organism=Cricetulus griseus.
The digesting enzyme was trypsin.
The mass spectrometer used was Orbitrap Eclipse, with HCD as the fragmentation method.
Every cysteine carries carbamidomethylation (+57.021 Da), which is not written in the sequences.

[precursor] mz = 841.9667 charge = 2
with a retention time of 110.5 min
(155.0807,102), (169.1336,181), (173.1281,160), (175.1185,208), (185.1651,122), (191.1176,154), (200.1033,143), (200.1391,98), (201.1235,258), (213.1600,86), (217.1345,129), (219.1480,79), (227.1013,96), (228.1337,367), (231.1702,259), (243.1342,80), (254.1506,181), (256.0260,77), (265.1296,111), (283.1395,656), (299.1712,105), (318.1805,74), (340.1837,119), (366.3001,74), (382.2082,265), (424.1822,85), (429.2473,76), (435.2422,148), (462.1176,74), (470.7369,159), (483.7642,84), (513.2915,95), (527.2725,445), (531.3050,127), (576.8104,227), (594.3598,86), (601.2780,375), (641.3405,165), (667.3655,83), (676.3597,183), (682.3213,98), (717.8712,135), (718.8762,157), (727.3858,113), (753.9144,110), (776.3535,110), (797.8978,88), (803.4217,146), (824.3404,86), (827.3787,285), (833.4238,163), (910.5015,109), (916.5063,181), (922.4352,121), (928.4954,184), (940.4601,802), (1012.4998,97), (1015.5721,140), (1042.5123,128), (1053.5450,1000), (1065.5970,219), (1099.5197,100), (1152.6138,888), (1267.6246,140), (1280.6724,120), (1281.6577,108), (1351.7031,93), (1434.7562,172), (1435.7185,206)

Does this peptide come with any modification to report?
No.

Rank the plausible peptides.
KDIEDPEIIVQATVL (90%)

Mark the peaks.
173.1281 (int(TV-CO)), 200.1033 (int(QA)), 200.1391 (int(VQ-CO)), 201.1235 (int(TV)), 213.1600 (y2-H2O), 227.1013 (b2-NH3), 228.1337 (int(VQ)), 231.1702 (y2), 243.1342 (int(IE)), 299.1712 (int(VQA)), 340.1837 (b3-NH3), 470.7369 (b8++), 527.2725 (b9++), 576.8104 (b10++), 601.2780 (b5), 676.3597 (b12++), 717.8712 (b13-H2O++), 827.3787 (b7), 940.4601 (b8), 1053.5450 (b9), 1152.6138 (b10), 1280.6724 (b11), 1351.7031 (b12), 1434.7562 (b13-H2O), 1435.7185 (b13-NH3)

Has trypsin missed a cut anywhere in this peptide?
The enzyme failed to cut after K1, giving a count of 1.

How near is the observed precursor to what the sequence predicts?
Calculation gives m/z 841.9642, hence an error of +3.0 ppm.

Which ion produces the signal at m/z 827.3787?
m/z 827.3787 = b7; the first 7 residues (KDIEDPE), charge 1+.

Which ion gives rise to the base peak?
The ion b9 accounts for m/z 1053.5450: the first 9 residues (KDIEDPEII), charge 1+.